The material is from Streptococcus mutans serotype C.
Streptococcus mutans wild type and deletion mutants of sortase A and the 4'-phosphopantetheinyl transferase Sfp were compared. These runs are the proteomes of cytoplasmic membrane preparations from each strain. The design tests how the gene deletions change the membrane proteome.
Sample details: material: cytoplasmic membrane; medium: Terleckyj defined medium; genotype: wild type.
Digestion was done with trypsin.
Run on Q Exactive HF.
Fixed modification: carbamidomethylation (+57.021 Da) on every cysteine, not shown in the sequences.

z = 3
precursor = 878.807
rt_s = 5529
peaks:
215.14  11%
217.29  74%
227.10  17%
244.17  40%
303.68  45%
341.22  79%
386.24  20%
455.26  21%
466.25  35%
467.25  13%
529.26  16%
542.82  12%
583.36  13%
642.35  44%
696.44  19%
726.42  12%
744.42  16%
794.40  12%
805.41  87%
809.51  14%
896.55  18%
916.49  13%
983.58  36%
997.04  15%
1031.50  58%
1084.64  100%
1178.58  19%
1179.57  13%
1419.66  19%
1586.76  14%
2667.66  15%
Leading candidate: KGDIDIYPEFTGTITSSLLKNPPK
Chance of being right: 99%
Modified residues: none | Elemental formula: C120H192N28O38 | Theoretical neutral mass: 2633.3952 Da | Share of listed intensity explained: 69% | Cleavages seen: 14 of 23 | Protein: ABC transporter permease/substrate-binding protein (IGS65_002775, A0AAX1K3S1) | Order taken from the database: K1-D5, P8-E9, T11-I14, P23-K24
Assignments: [(244.17, "y2"), (341.22, "y3"), (455.26, "y4"), (583.36, "y5"), (696.44, "y6"), (809.51, "y7"), (896.55, "y8"), (983.58, "y9"), (1084.64, "y10"), (542.82, "y10^2"), (997.04, "y18^2"), (529.26, "b5"), (642.35, "b6"), (805.41, "b7"), (1031.50, "b9"), (1178.58, "b10"), (1419.66, "b13-H2O"), (215.14, "int(TI)"), (227.10, "int(PE)")]